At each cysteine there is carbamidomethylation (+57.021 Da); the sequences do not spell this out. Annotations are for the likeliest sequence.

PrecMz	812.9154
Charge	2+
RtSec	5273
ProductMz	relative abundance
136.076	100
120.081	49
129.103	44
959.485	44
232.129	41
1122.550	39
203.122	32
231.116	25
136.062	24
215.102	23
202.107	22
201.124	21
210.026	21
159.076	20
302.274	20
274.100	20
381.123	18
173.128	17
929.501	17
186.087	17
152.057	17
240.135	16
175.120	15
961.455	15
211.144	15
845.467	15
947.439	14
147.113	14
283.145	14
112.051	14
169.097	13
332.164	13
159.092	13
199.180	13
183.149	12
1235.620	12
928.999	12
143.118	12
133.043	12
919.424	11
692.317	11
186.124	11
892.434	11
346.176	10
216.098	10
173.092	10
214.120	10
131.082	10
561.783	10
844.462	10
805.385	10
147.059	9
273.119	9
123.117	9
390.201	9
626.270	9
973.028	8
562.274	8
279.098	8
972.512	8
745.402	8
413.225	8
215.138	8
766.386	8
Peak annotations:
232.129 y_2
390.201 y_4
231.116 b_2
332.164 b_3
745.402 b_7
844.462 b_8
959.485 b_9
1122.550 b_10
561.783 b_10++
1235.620 b_11
214.120 y_2-H2O
215.102 y_2-NH3
413.225 b_4-H2O
203.122 a_2
273.119 int(SAN)
136.076 Y immonium
Best match: MVTVKDAVDYISANV
Probability correct: 0.99
PTMs: none
Chemical formula: C71H117N17O24S
Error: -1.0 ppm
Share of listed intensity explained: 35%
Bond coverage: 8 of 14
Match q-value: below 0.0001
Protein match: Acyl carrier protein (ACP, D7FUM5)
Protein positions: 65-79
Residues whose order the peaks leave open: M1-V2, V4-A7, S12-A13, N14-V15

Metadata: The sample comes from Ectocarpus siliculosus. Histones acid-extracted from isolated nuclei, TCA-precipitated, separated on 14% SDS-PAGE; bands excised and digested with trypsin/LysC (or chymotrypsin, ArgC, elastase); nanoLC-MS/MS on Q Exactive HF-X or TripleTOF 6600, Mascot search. Recorded for this sample: strain: Ec32; material: histones from isolated nuclei; extract: acid-extracted histones, SDS-PAGE gel band, protease digest. Cleaved with trypsin. Instrument used: Q Exactive HF-X. Fragmentation used: HCD.